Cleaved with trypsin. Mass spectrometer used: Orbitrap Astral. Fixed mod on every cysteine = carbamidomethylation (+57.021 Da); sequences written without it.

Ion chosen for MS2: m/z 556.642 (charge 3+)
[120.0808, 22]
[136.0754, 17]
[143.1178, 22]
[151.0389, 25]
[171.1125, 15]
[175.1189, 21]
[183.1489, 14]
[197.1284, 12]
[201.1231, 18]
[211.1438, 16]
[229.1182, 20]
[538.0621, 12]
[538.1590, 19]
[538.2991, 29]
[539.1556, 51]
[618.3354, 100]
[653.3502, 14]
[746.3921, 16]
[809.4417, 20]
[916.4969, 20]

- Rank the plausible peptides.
    VEVDPLVGLQPFQAR (very strong)

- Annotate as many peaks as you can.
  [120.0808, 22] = imm(F)
[136.0754, 17] = ?
[143.1178, 22] = internal-GL-CO
[151.0389, 25] = ?
[171.1125, 15] = internal-GL
[175.1189, 21] = y_1
[183.1489, 14] = internal-PL-CO
[197.1284, 12] = ?
[201.1231, 18] = a_2
[211.1438, 16] = internal-PL
[229.1182, 20] = b_2
[538.0621, 12] = ?
[538.1590, 19] = ?
[538.2991, 29] = ?
[539.1556, 51] = ?
[618.3354, 100] = y_5
[653.3502, 14] = b_6
[746.3921, 16] = y_6
[809.4417, 20] = b_8
[916.4969, 20] = y_8

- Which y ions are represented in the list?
  y1, y5, y6 and y8.